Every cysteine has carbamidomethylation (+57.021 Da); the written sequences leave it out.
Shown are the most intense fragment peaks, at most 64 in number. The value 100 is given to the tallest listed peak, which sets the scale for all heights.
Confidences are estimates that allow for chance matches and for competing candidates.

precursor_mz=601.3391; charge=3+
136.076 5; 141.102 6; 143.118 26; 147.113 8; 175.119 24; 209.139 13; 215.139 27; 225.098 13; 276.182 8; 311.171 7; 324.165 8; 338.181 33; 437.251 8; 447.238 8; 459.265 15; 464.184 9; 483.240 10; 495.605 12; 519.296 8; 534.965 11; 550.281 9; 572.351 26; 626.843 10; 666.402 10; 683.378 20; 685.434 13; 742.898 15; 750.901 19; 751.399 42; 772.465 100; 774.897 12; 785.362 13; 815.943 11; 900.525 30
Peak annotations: 772.47 (y_7), 338.18 (b_3), 900.53 (y_8), 572.35 (y_5), 175.12 (y_1), 683.38 (y_12 2+), 459.27 (y_4), 685.43 (y_6), 225.10 (internal-SH), 626.84 (y_11 2+), 550.28 (b_10-H2O 2+), 519.30 (y_9 2+), 437.25 (b_4), 324.17 (internal-SHV)
Candidate sequences:
#1 LSHVISQHQSLLGNIR [99%]
Theoretical neutral mass: 1800.9959 Da | Precursor mass error: -0.2 ppm | Share of listed intensity explained: 54% | Protein match: ATP synthase F(1) complex subunit alpha, mitochondrial (Atp5f1a, Q03265) | Observed mass: 1800.995 Da

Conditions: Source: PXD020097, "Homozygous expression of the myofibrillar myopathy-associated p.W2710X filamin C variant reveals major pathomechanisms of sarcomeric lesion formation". Organism(s): Mus musculus. The study examines homozygous knock-in mice carrying the myofibrillar myopathy-associated filamin C p.W2711X truncation to uncover mechanisms of sarcomeric lesion formation. Type I and type II fibers were laser-microdissected from soleus muscle of homozygous and wild-type mice and compared by label-free spectral-counting proteomics. The sample: material: soleus muscle fiber sarcoplasm, laser-microdissected; extract: tryptic digest. Protease for the digest: trypsin. The instrument in this experiment was Q Exactive.